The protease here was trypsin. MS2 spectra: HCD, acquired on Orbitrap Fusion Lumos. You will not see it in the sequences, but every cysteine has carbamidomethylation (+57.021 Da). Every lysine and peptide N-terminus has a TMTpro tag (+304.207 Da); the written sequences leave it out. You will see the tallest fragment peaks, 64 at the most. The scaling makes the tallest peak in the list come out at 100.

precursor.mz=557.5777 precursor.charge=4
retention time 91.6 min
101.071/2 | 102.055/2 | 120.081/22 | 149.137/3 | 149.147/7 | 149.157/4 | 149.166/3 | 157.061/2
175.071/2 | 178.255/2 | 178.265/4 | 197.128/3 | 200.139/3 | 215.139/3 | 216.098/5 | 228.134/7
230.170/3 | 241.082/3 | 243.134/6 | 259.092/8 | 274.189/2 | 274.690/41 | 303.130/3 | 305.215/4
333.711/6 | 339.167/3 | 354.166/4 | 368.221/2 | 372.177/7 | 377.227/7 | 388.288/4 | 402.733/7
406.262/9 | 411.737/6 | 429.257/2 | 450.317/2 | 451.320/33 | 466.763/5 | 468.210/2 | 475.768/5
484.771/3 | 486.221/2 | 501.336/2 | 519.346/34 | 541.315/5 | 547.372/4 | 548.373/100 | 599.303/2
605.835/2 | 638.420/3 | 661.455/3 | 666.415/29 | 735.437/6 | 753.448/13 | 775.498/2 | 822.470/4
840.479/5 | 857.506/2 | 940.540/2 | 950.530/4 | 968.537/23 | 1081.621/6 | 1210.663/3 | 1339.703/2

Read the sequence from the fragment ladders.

Given a precursor m/z of 557.5777 and a charge of 4+, the neutral mass equals 2226.282 Da.

y series (read from the C-terminus; start 19.018, water plus a proton):
y1 451.320: +432.302 = K(+304.21)
y2 548.373: +97.053 = P
y3 661.455: +113.082 = L/I
y4 775.498: +114.043 = N
Delta (MH+ - last y): 1451.79 = a stretch that the mass alone does not identify

b series | from N-terminus | start H+ (1.007):
b1 406.262: +405.255 = T with the terminal +304.21
b2 519.346: +113.084 = L/I
b3 666.415: +147.069 = F
b4 753.448: +87.033 = S
b5 840.479: +87.031 = S
b6 968.537: +128.058 = Q
b7 1081.621: +113.084 = L/I
b8 1210.663: +129.042 = E
b9 1339.703: +129.040 = E

Between the cleavages of b 1339.703 and y 775.498, by the precursor mass: 113.10 = L/I

Peptide match TLFSSQIEELNLPK; calc. mass 2226.276 Da. Note that the steps do not separate L from I.

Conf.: very strong
Ion assignments:
548.373 → y2
274.690 → y2²⁺
519.346 → b2
451.320 → y1
666.415 → b3
968.537 → b6
120.081 → imm(F)
753.448 → b4
406.262 → b1
259.092 → int(EE)
228.134 → int(LN)
372.177 → int(IEE)
735.437 → b4-H2O
243.134 → int(IE)
1081.621 → b7
840.479 → b5
216.098 → int(SQ)
950.530 → b6-H2O
822.470 → b5-H2O
354.166 → int(IEE-H2O)
305.215 → tag ion
215.139 → int(IE-CO)
661.455 → y3
241.082 → int(EE-H2O)
1210.663 → b8
638.420 → a3
303.130 → int(SSQ)
200.139 → int(LN-CO)
775.498 → y4
486.221 → int(EELN)
501.336 → b2-H2O
101.071 → imm(Q)
102.055 → imm(E)
175.071 → int(SS)
157.061 → int(SS-H2O)
1339.703 → b9
940.540 → a6